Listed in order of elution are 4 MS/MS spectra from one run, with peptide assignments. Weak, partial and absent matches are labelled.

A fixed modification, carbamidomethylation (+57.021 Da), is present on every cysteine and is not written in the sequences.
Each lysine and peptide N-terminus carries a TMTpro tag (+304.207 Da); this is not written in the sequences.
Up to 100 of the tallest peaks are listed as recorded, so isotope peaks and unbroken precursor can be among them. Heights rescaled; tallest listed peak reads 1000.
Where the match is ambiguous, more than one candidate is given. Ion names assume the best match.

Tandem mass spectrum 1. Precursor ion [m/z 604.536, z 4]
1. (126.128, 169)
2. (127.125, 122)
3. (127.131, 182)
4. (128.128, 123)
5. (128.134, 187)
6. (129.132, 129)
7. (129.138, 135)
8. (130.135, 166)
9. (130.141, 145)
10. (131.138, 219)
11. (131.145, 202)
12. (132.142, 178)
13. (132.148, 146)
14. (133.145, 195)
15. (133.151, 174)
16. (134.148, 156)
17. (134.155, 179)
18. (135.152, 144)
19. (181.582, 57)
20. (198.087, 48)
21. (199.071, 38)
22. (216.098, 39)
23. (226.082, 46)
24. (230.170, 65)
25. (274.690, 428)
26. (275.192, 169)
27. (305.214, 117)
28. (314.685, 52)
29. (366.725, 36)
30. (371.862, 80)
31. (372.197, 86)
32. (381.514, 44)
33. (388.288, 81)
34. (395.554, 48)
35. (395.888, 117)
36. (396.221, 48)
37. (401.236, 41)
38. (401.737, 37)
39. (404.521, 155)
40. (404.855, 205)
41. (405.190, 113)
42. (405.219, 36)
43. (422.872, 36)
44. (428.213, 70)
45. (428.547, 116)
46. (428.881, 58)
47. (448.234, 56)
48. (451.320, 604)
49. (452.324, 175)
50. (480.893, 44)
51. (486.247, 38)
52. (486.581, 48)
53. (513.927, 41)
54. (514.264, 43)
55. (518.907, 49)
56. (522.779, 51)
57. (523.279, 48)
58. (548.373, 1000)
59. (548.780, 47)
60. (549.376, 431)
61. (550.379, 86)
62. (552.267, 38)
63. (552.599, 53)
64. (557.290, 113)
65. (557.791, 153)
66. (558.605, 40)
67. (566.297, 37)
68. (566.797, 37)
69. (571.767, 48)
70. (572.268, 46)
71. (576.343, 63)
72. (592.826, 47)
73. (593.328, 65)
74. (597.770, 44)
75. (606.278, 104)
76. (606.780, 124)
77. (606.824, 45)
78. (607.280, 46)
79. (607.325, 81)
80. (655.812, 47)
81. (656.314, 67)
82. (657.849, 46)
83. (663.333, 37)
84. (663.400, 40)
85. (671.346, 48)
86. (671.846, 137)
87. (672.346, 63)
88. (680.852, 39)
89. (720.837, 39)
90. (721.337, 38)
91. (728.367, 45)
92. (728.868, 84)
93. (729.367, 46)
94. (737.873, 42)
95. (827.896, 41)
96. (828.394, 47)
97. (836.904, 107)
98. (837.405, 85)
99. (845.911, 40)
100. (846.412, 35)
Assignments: 451.320 is y1, 548.373 is y2, 274.690 is y2 2+, 663.400 is y3, 576.343 is b2, 366.725 is b3 2+, 571.767 is b6 2+, 381.514 is b6 3+, 401.236 is b4-H3PO4 2+, 522.779 is b6-H3PO4 2+, 606.278 is b7-H3PO4 2+, 655.812 is b8-H3PO4 2+, 305.214 is whole tag, 126.128 is tag reporter, 127.125 is tag reporter, 127.131 is tag reporter, 128.128 is tag reporter, 128.134 is tag reporter, 129.132 is tag reporter, 129.138 is tag reporter, 130.135 is tag reporter, 130.141 is tag reporter, 131.138 is tag reporter, 131.145 is tag reporter, 132.142 is tag reporter, 132.148 is tag reporter, 133.145 is tag reporter, 133.151 is tag reporter, 134.148 is tag reporter, 134.155 is tag reporter, 135.152 is tag reporter, 275.192 is y2 2+ isotope, 401.737 is b4-H3PO4 2+ isotope, 452.324 is y1 isotope, 523.279 is b6-H3PO4 2+ isotope, 549.376 is y2 isotope, 550.379 is y2 2nd isotope, 572.268 is b6 2+ isotope, 606.780 is b7-H3PO4 2+ isotope, 607.280 is b7-H3PO4 2+ 2nd isotope, 656.314 is b8-H3PO4 2+ isotope
Candidate: RDRS[Phospho]ENS[Phospho]VENTDPK
Est. probability: 0.98
Chemical formula: C80[13C]14H159N25[15N]4O40P2
Neutral mass: 2414.115 Da

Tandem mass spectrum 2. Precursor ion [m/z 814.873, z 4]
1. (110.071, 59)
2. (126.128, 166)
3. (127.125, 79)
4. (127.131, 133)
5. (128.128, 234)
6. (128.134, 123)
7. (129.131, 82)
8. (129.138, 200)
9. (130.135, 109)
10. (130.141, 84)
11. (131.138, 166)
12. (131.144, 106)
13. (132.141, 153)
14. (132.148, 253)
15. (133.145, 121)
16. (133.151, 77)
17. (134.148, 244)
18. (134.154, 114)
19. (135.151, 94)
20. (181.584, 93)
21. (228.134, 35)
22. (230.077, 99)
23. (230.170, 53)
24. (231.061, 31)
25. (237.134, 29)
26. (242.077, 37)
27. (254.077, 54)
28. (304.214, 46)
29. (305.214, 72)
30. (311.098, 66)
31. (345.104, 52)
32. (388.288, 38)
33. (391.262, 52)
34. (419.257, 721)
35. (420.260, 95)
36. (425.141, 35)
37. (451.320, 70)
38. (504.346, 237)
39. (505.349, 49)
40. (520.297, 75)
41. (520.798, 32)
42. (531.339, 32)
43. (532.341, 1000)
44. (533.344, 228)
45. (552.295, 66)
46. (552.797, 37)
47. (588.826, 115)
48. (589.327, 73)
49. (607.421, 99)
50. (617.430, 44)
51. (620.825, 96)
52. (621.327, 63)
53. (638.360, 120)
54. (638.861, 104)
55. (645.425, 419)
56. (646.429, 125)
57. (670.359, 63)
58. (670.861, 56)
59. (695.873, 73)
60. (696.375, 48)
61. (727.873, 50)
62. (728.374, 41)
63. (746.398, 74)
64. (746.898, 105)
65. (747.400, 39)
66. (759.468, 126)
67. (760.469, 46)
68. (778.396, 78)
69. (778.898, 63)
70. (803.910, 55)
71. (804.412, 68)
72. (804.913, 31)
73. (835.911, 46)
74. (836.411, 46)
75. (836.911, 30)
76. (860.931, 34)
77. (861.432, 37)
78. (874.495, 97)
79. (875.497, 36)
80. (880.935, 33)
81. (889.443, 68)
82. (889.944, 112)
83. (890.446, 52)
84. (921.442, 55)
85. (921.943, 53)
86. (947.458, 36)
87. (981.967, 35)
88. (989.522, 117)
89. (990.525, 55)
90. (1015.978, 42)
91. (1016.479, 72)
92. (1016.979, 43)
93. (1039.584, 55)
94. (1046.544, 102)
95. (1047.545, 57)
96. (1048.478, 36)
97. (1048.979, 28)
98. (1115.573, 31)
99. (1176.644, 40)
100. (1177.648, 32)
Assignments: 451.320 is y1, 607.421 is y2, 304.214 is y2 2+, 552.295 is y6 2+, 620.825 is y7 2+, 670.359 is y8 2+, 727.873 is y9 2+, 778.396 is y10 2+, 835.911 is y11 2+, 921.442 is y13 2+, 419.257 is b1, 532.341 is b2, 645.425 is b3, 759.468 is b4, 874.495 is b5, 989.522 is b6, 1046.544 is b7, 1039.584 is y6-CH4SO, 520.297 is y6-CH4SO 2+, 1176.644 is y7-CH4SO, 588.826 is y7-CH4SO 2+, 638.360 is y8-CH4SO 2+, 695.873 is y9-CH4SO 2+, 746.398 is y10-CH4SO 2+, 803.910 is y11-CH4SO 2+, 889.443 is y13-CH4SO 2+, 1115.573 is b8-H2O, 391.262 is a1, 504.346 is a2, 617.430 is a3, 228.134 is int. LN, 230.077 is int. ND, 231.061 is int. DD, 237.134 is int. VH, 345.104 is int. NDD, 110.071 is H immonium, 305.214 is whole tag, 126.128 is tag reporter, 127.125 is tag reporter, 127.131 is tag reporter, 128.128 is tag reporter, 128.134 is tag reporter, 129.131 is tag reporter, 129.138 is tag reporter, 130.135 is tag reporter, 130.141 is tag reporter, 131.138 is tag reporter, 131.144 is tag reporter, 132.141 is tag reporter, 132.148 is tag reporter, 133.145 is tag reporter, 133.151 is tag reporter, 134.148 is tag reporter, 134.154 is tag reporter, 135.151 is tag reporter, 420.260 is b1 isotope, 505.349 is a2 isotope, 520.798 is y6-CH4SO 2+ isotope, 533.344 is b2 isotope, 552.797 is y6 2+ isotope, 589.327 is y7-CH4SO 2+ isotope, 621.327 is y7 2+ isotope, 638.861 is y8-CH4SO 2+ isotope, 646.429 is b3 isotope, 670.861 is y8 2+ isotope, 696.375 is y9-CH4SO 2+ isotope, 728.374 is y9 2+ isotope, 746.898 is y10-CH4SO 2+ isotope, 747.400 is y10-CH4SO 2+ 2nd isotope, 760.469 is b4 isotope, 778.898 is y10 2+ isotope, 804.412 is y11-CH4SO 2+ isotope, 804.913 is y11-CH4SO 2+ 2nd isotope, 836.411 is y11 2+ isotope, 836.911 is y11 2+ 2nd isotope, 875.497 is b5 isotope, 889.944 is y13-CH4SO 2+ isotope, 890.446 is y13-CH4SO 2+ 2nd isotope, 921.943 is y13 2+ isotope, 990.525 is b6 isotope, 1047.545 is b7 isotope, 1177.648 is y7-CH4SO isotope
Candidate: NILNDDGSS[Phospho]DGNDTDVHSM[Oxidation]FDRK
Est. probability: 0.70
Other possibilities: NILNDDGS[Phospho]SDGNDTDVHSM[Oxidation]FDRK [0.25]
Neutral mass: 3255.463 Da

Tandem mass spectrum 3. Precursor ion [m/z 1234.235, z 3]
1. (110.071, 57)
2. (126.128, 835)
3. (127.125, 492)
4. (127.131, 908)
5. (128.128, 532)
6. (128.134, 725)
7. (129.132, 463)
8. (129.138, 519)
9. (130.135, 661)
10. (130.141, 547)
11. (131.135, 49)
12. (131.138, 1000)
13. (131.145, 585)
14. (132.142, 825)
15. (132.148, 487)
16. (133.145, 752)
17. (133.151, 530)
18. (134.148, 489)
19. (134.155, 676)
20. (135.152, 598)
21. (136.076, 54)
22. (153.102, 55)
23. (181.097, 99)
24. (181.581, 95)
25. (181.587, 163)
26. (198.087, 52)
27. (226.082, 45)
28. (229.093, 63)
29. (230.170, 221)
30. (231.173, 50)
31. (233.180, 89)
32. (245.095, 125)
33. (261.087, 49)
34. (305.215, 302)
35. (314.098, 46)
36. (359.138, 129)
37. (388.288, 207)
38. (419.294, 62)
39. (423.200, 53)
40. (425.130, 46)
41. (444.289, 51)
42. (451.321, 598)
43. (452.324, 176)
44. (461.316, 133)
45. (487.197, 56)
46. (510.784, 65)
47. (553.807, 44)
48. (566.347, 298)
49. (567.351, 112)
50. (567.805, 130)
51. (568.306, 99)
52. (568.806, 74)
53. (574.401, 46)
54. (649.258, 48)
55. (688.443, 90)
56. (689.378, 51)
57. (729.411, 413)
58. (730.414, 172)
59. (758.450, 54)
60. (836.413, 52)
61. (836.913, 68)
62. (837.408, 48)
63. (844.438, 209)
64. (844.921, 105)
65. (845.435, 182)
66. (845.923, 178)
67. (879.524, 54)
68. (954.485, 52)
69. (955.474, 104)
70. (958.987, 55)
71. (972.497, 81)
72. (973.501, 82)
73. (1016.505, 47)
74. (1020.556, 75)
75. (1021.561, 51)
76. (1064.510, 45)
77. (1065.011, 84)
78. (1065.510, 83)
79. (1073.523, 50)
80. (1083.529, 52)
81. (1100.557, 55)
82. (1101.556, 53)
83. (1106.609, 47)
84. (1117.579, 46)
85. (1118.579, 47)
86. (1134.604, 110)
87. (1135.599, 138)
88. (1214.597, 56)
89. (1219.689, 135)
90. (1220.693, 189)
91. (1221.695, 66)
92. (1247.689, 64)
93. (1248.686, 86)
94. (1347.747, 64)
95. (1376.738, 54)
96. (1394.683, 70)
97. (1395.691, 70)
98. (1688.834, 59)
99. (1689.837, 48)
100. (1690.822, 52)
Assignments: 451.321 is y1, 566.347 is y2, 729.411 is y3, 844.438 is y4, 972.497 is y5, 1100.557 is y6, 1214.597 is y7, 461.316 is b1, 574.401 is b2, 688.443 is b3, 1020.556 is b6, 510.784 is b6 2+, 1134.604 is b7, 567.805 is b7 2+, 1247.689 is b8, 954.485 is y5-H2O, 955.474 is y5-NH3, 1083.529 is y6-NH3, 1394.683 is y9-CH4SO, 758.450 is b4-NH3, 1117.579 is b7-NH3, 1688.834 is b12-H3PO4, 844.921 is b12-H3PO4 2+, 1106.609 is a7, 1219.689 is a8, 229.093 is int. NN, 245.095 is int. PM[Oxidation], 359.138 is int. PM[Oxidation]N, 487.197 is int. PM[Oxidation]NQ, 136.076 is Y immonium, 305.215 is whole tag, 126.128 is tag reporter, 127.125 is tag reporter, 127.131 is tag reporter, 128.128 is tag reporter, 128.134 is tag reporter, 129.132 is tag reporter, 129.138 is tag reporter, 130.135 is tag reporter, 130.141 is tag reporter, 131.135 is tag reporter, 131.138 is tag reporter, 131.145 is tag reporter, 132.142 is tag reporter, 132.148 is tag reporter, 133.145 is tag reporter, 133.151 is tag reporter, 134.148 is tag reporter, 134.155 is tag reporter, 135.152 is tag reporter, 452.324 is y1 isotope, 567.351 is y2 isotope, 568.306 is b7 2+ isotope, 568.806 is b7 2+ 2nd isotope, 730.414 is y3 isotope, 845.435 is y4 isotope, 973.501 is y5 isotope, 1021.561 is b6 isotope, 1101.556 is y6 isotope, 1118.579 is b7-NH3 isotope, 1135.599 is b7 isotope, 1220.693 is a8 isotope, 1221.695 is a8 2nd isotope, 1248.686 is b8 isotope, 1395.691 is y9-CH4SO isotope, 1689.837 is b12-H3PO4 isotope
Candidate: RINSMNNLQS[Phospho]EDLNNDPM[Oxidation]NQQDYDK
Est. probability: 0.99
Chemical formula: C136[13C]14H241N40[15N]4O58PS2
Neutral mass: 3699.683 Da

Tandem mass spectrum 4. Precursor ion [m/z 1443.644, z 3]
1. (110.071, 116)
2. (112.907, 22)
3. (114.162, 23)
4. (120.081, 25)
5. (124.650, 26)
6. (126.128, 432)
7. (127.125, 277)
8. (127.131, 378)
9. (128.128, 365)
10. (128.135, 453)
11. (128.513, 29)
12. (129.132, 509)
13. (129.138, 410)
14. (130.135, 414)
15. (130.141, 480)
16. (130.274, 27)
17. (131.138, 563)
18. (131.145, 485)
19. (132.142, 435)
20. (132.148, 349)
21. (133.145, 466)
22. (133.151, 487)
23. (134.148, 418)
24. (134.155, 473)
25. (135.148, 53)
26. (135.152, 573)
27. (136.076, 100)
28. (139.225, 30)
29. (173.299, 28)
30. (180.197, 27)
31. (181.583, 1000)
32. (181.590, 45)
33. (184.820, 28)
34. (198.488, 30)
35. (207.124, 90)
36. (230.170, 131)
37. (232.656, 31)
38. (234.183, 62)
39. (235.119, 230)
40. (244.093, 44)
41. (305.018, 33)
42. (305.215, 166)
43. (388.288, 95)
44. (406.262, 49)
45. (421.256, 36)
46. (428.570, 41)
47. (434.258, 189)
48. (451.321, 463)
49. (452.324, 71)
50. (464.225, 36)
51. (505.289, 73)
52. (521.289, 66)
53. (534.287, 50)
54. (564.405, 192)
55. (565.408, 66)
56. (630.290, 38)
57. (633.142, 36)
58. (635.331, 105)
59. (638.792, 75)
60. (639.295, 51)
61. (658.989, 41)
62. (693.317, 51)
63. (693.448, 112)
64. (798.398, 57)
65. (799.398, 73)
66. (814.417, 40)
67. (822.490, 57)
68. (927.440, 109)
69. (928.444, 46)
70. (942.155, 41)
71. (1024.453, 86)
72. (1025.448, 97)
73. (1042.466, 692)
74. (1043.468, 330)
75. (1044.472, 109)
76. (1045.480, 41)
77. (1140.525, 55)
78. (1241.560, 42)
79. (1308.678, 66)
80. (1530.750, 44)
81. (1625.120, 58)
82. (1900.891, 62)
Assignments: 451.321 is y1, 564.405 is y2, 693.448 is y3, 822.490 is y4, 434.258 is b1, 521.289 is b2, 635.331 is b3, 798.398 is b4, 927.440 is b5, 1042.466 is b6, 638.792 is b8 2+, 1024.453 is b6-H2O, 1025.448 is b6-NH3, 406.262 is a1, 207.124 is int. PH-CO, 235.119 is int. PH, 244.093 is int. NE, 693.317 is int. PHLNAC, 110.071 is H immonium, 136.076 is Y immonium, 305.215 is whole tag, 126.128 is tag reporter, 127.125 is tag reporter, 127.131 is tag reporter, 128.128 is tag reporter, 128.135 is tag reporter, 129.132 is tag reporter, 129.138 is tag reporter, 130.135 is tag reporter, 130.141 is tag reporter, 131.138 is tag reporter, 131.145 is tag reporter, 132.142 is tag reporter, 132.148 is tag reporter, 133.145 is tag reporter, 133.151 is tag reporter, 134.148 is tag reporter, 134.155 is tag reporter, 135.148 is tag reporter, 135.152 is tag reporter, 452.324 is y1 isotope, 565.408 is y2 isotope, 639.295 is b8 2+ isotope, 928.444 is b5 isotope, 1043.468 is b6 isotope, 1044.472 is b6 2nd isotope, 1045.480 is b6 3rd isotope
Candidate: ESNYEDPHLNACLS[Phospho]DS[Phospho]NIDGVNINQNEEELK
Est. probability: 0.90
Chemical formula: C162[13C]14H278N44[15N]4O72P2S
Neutral mass: 4327.910 Da

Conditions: Organism(s): Plasmodium falciparum 3D7. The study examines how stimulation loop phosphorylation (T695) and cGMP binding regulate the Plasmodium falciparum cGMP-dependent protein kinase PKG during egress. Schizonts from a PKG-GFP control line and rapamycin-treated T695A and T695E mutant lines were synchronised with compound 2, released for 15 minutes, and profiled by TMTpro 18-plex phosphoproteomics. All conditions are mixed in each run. Sample details: strain: 3D7; material: schizonts; treatment: compound 2 for 2 h then washout for 15 min; extract: phosphopeptides (SMOAC TiO2 and Fe-NTA), high pH reversed-phase fraction; tmt mix: PKG-GFP control, pkg T695A and pkg T695E lines (rapamycin treated), 3 biological x 2 technical replicates; fraction: 4. Protease used: trypsin. Precursors were fragmented using HCD; instrument: Orbitrap Eclipse.